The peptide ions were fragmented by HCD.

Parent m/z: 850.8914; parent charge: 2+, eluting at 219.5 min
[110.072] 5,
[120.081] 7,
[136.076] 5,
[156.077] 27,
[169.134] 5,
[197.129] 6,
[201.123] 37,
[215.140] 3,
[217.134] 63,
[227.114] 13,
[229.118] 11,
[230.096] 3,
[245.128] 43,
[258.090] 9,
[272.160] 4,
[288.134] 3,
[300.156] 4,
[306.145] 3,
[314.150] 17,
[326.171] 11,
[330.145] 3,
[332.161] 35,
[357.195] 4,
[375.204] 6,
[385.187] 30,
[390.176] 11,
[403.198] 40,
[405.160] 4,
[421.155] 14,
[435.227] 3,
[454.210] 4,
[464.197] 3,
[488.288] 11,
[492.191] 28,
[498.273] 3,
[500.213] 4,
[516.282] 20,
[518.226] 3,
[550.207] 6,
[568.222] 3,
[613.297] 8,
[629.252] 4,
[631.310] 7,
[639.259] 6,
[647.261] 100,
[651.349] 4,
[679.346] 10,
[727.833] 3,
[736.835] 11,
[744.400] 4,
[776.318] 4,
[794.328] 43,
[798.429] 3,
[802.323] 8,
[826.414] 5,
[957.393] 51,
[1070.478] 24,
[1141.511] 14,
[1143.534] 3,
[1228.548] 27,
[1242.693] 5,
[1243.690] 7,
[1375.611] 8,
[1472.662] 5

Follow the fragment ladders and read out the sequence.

Precursor (2+) at m/z 850.8914: neutral mass 1699.768 Da.

With water plus a proton (19.018) as the starting point, the y ladder from the C-terminus reads:
y1 156.077: +137.059 = H
y2 227.114: +71.037 = A
y3 390.176: +163.062 = Y
y4 550.207: +160.031 = C(+57.02)
y5 647.261: +97.054 = P
y6 794.328: +147.067 = F
y7 957.393: +163.065 = Y
y8 1070.478: +113.085 = L/I
y9 1141.511: +71.033 = A
y10 1228.548: +87.037 = S
y11 1375.611: +147.063 = F
y12 1472.662: +97.051 = P
Last y ion to whole peptide (MH+): 228.11 = a gap consistent with D + L/I, or E + V

b series read N-terminus first; origin at a proton (1.007):
b2 229.118: +228.111 = a gap consistent with D + L/I, or E + V, or M + P
b3 326.171: +97.053 = P
b ion 631.310: +305.139 = residues not identified by this step
b ion 744.400: +113.090 = L/I

These steps get as far as [228.111 Da]PFSALYFPC[+57.0215]YAH, leaving the gaps open. Any L could be I.

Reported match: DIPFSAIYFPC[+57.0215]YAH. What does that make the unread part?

DI weighs 228.111, for the gap of 228.111.
Calculated mass 1699.770 Da; observed 1699.768 Da.

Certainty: firm
Assigned peaks:
| m/z | ion |
|---|---|
| 110.072 | H immonium |
| 120.081 | F immonium |
| 136.076 | Y immonium |
| 156.077 | y1 |
| 201.123 | a2 |
| 217.134 | PF-CO internal |
| 227.114 | y2 |
| 229.118 | b2 |
| 230.096 | PC[+57.0215]-CO internal |
| 245.128 | PF internal |
| 258.090 | PC[+57.0215] internal |
| 272.160 | SAI internal |
| 288.134 | FSA-H2O internal |
| 306.145 | FSA internal |
| 314.150 | PFS-H2O internal |
| 326.171 | b3 |
| 332.161 | PFS internal |
| 390.176 | y3 |
| 403.198 | PFSA internal |
| 405.160 | FPC[+57.0215] internal |
| 421.155 | PC[+57.0215]Y internal |
| 435.227 | SAIY internal |
| 492.191 | PC[+57.0215]YA internal |
| 516.282 | PFSAI internal |
| 550.207 | y4 |
| 568.222 | YFPC[+57.0215] internal |
| 613.297 | b6-H2O |
| 631.310 | b6 |
| 647.261 | y5 |
| 679.346 | PFSAIY internal |
| 727.833 | y12-H2O++ |
| 736.835 | y12++ |
| 744.400 | b7 |
| 794.328 | y6 |
| 957.393 | y7 |
| 1070.478 | y8 |
| 1141.511 | y9 |
| 1228.548 | y10 |
| 1375.611 | y11 |
| 1472.662 | y12 |